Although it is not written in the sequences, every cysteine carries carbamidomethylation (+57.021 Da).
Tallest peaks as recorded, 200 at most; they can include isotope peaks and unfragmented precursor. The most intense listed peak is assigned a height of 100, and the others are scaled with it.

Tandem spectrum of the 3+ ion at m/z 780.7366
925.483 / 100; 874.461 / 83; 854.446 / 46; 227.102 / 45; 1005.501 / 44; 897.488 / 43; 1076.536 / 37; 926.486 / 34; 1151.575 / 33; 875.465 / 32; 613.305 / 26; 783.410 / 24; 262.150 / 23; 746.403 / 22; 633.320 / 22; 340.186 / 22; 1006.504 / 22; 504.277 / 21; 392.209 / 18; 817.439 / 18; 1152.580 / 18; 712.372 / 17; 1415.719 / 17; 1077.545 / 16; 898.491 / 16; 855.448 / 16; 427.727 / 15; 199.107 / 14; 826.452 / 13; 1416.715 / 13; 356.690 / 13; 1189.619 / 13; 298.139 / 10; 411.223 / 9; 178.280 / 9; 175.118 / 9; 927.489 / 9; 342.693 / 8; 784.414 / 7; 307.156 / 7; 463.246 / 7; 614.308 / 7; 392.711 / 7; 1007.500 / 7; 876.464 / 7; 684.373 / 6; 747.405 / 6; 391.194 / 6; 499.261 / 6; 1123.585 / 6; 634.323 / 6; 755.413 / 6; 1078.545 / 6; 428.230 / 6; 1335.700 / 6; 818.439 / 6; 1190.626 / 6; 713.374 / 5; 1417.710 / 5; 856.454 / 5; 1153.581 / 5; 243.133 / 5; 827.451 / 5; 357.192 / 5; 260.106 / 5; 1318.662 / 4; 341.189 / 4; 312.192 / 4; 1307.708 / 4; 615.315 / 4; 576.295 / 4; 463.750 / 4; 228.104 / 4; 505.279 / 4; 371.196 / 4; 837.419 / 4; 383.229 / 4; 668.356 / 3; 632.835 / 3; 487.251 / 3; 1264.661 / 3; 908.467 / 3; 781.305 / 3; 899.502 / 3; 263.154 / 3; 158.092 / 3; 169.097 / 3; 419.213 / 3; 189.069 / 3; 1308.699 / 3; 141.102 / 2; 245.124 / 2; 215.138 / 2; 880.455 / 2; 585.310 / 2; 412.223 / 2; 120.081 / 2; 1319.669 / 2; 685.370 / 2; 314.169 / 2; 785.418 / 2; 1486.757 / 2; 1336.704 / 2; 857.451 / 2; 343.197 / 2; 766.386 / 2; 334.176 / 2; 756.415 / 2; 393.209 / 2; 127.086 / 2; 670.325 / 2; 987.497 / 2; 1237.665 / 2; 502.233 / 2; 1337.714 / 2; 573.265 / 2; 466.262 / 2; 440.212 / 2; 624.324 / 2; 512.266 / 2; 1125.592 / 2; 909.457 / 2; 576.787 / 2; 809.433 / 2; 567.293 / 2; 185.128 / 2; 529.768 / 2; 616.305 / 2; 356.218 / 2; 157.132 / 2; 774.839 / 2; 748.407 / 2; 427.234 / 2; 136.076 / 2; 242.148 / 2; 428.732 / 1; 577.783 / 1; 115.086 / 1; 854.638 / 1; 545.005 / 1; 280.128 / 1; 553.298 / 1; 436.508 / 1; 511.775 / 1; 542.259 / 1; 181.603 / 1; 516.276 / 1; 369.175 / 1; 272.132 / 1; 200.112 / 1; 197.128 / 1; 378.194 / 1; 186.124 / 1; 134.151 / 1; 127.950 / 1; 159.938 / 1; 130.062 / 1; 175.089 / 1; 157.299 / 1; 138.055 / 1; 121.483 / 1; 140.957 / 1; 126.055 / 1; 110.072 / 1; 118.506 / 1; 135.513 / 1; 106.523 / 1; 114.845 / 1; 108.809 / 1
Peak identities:
- 175.118: y(1) +R
- 262.150: y(2) +S
- 391.194: y(3) +E
- 504.277: y(4) +L
- 633.320: y(5) +E
- 746.403: y(6) +L
- 817.439: y(7) +A
- 874.461: y(8) +G
- 1005.501: y(9) +M
- 1076.536: y(10) +A
- 1189.619: y(11) +L
- 1318.662: y(12) +E
- 1415.719: y(13) +P
- 1486.757: y(14) +A
- 272.132: b(2) +RD
- 499.261: b(4) +VQ
- 613.305: b(5) +N
- 307.156: b(5)^2
- 712.372: b(6) +V
- 356.690: b(6)^2
- 783.410: b(7) +A
- 392.209: b(7)^2
- 854.446: b(8) +A
- 427.727: b(8)^2
- 925.483: b(9) +A
- 463.246: b(9)^2
- 511.775: b(10)^2 +P
- 1151.575: b(11) +E
- 576.295: b(11)^2
- 1264.661: b(12) +L
- 632.835: b(12)^2
- 1335.700: b(13) +A
- 668.356: b(13)^2
- 158.092: y(1)-NH3
- 245.124: y(2)-NH3
- 487.251: y(4)-NH3
- 987.497: y(9)-H2O
- 529.768: y(10)-H2O^2
- 766.386: b(7)-NH3
- 837.419: b(8)-NH3
- 419.213: b(8)-NH3^2
- 567.293: b(11)-H2O^2
- 624.324: b(12)-NH3^2
- 585.310: a(5)
- 684.373: a(6)
- 755.413: a(7)
- 826.452: a(8)
- 897.488: a(9)
- 1123.585: a(11)
- 1307.708: a(13)
- 141.102: int(AP-CO)
- 157.132: int(LA-CO)
- 169.097: int(AP)
- 185.128: int(LA)
- 189.069: int(MG)
- 199.107: int(PE-CO)
- 215.138: int(EL-CO)
- 227.102: int(PE)
- 242.148: int(VAA)
- 243.133: int(EL)
- 260.106: int(AMG)
- 280.128: int(APE-H2O)
- 298.139: int(APE)
- 314.169: int(ELA)
- 340.186: int(PEL)
- 356.218: int(LEL)
- 369.175: int(AAPE)
- 411.223: int(APEL)
- 200.112: int(PE-CO)+i
- 228.104: int(PE)+i
- 263.154: y(2)+i
- 341.189: int(PEL)+i
- 357.192: b(6)^2+i
- 392.711: b(7)^2+i
- 393.209: b(7)^2+2i
- 412.223: int(APEL)+i
- 428.230: b(8)^2+i
- 428.732: b(8)^2+2i
- 463.750: b(9)^2+i
- 505.279: y(4)+i
- 614.308: b(5)+i
- 615.315: b(5)+2i
- 634.323: y(5)+i
- 713.374: b(6)+i
- 747.405: y(6)+i
- 748.407: y(6)+2i
- 756.415: a(7)+i
- 784.414: b(7)+i
- 785.418: b(7)+2i
- 818.439: y(7)+i
- 827.451: a(8)+i
- 855.448: b(8)+i
- 856.454: b(8)+2i
- 857.451: b(8)+3i
- 875.465: y(8)+i
- 876.464: y(8)+2i
- 898.491: a(9)+i
- 899.502: a(9)+2i
- 926.486: b(9)+i
- 927.489: b(9)+2i
- 1006.504: y(9)+i
- 1007.500: y(9)+2i
- 1077.545: y(10)+i
- 1078.545: y(10)+2i
- 1152.580: b(11)+i
- 1153.581: b(11)+2i
- 1190.626: y(11)+i
- 1319.669: y(12)+i
- 1336.704: b(13)+i
- 1337.714: b(13)+2i
- 1416.715: y(13)+i
- 1417.710: y(13)+2i
Ranking:
#1 RDVQNVAAAPELAMGALELESR 0.99
Explained intensity: 92%; Bond coverage: 19 of 21; Source protein: Sulfhydryl oxidase 1 (QSOX1, O00391); Precursor neutral mass: 2339.188 Da; Order not shown by the fragments: R1-D2, V3-Q4

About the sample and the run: This sample is of Homo sapiens origin. Recorded for this sample: material: conditioned medium; strain: follower subpopulation. Peptides were generated by digestion with trypsin. Instrument and fragmentation method: Thermo Orbitrap Fusion Lumos Tribrid, HCD.